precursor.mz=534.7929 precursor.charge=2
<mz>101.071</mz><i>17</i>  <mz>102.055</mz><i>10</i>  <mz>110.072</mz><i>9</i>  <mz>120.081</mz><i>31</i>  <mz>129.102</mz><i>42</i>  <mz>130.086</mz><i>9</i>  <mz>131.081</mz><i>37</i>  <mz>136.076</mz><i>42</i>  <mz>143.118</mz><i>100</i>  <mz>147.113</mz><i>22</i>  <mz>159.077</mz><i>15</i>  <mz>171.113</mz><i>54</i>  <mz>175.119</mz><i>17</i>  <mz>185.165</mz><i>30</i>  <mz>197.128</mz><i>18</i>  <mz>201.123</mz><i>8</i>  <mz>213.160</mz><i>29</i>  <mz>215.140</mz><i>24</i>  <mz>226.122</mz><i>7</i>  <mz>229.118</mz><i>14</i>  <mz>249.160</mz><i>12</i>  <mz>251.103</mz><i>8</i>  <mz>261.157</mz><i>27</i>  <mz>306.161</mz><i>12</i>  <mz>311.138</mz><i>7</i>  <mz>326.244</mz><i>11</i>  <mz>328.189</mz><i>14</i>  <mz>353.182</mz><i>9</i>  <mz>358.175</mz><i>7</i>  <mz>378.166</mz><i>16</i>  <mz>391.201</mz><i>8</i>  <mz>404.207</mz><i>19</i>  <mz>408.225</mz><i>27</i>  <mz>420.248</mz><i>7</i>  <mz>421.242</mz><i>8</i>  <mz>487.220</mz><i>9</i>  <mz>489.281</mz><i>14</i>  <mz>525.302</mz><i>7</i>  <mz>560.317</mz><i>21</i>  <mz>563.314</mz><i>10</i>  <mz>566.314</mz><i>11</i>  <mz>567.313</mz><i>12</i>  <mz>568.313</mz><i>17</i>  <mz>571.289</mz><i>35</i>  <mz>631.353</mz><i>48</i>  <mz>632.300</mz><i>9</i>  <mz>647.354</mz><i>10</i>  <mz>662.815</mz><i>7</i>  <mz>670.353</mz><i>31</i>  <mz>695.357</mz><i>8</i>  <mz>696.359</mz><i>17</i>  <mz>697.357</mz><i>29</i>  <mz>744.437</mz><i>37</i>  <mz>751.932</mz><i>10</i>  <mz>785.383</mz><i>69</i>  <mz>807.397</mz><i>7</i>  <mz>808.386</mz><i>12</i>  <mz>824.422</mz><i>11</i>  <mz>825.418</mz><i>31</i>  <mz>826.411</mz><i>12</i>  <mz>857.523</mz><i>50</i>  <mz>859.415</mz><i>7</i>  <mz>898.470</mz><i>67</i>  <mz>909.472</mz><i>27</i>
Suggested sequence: AVIDVYFNK
ID confidence: 99%
PTMs: none; Molecular formula: C51H77N11O14; Intensity explained: 44%; From protein: FeS assembly protein SufD (Celly_1515, F0R9K7); Protein positions: 141-149; Taxon: Cellulophaga lytica; Measured neutral mass: 1067.571 Da
Fragment annotation: 147.113 y1 +K; 261.157 y2 +N; 408.225 y3 +F; 571.289 y4 +Y; 670.353 y5 +V; 785.383 y6 +D; 898.470 y7 +I; 171.113 b2 +AV; 129.102 y1-H2O; 130.086 y1-NH3; 391.201 y3-NH3; 143.118 a2; 328.189 internal VID; 378.166 internal DVY; 120.081 imm F; 136.076 imm Y
Probable second peptide in the scan: IVILAAGIGSR (2+, m/z 535.34): 175.119 y1; 213.160 b2; 326.244 b3; 489.281 y5; 560.317 y6; 631.353 y7; 744.437 y8; 857.523 y9

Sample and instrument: The study covers Cellulophaga lytica and Pseudosulfitobacter pseudonitzschiae. Conditions of this sample: material: cells from agar colonies; medium: RMAR agar (1.2% agar). Cleavage enzyme: trypsin. Instrument and fragmentation method: Orbitrap Exploris 480, HCD.